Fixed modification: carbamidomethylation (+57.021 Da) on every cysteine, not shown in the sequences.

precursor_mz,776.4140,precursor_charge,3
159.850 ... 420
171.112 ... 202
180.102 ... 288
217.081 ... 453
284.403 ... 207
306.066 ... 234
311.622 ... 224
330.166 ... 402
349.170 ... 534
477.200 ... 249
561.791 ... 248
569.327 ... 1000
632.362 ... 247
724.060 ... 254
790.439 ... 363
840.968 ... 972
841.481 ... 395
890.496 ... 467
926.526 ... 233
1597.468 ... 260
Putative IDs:
- TDLM[Oxidation]AVTLAQSLAHNIGIISDK, probability 0.90
Chemical formula: C100H171N27O34S; Calculated mass: 2326.2202 Da; Bond coverage: 8 of 21; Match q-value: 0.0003; Species: Homo sapiens; Residues the ladder does not order: T1-D2, L8-I16, G17-I19, S20-K22
What each peak is:
159.850 ... 420 unassigned
171.112 ... 202 int. AV
180.102 ... 288 unassigned
217.081 ... 453 b2
284.403 ... 207 unassigned
306.066 ... 234 unassigned
311.622 ... 224 unassigned
330.166 ... 402 b3
349.170 ... 534 y3
477.200 ... 249 b4
561.791 ... 248 unassigned
569.327 ... 1000 unassigned
632.362 ... 247 y6
724.060 ... 254 unassigned
790.439 ... 363 y15^2
840.968 ... 972 y16^2
841.481 ... 395 y8-18
890.496 ... 467 y17^2
926.526 ... 233 unassigned
1597.468 ... 260 unassigned

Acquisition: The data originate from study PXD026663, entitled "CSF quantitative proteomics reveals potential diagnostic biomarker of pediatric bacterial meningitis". The sample is from Homo sapiens. Experimental condition: material: cerebrospinal fluid. Cleavage enzyme: trypsin. Run on Q Exactive. The software merged each recognised isotope cluster into one peak at charge 1.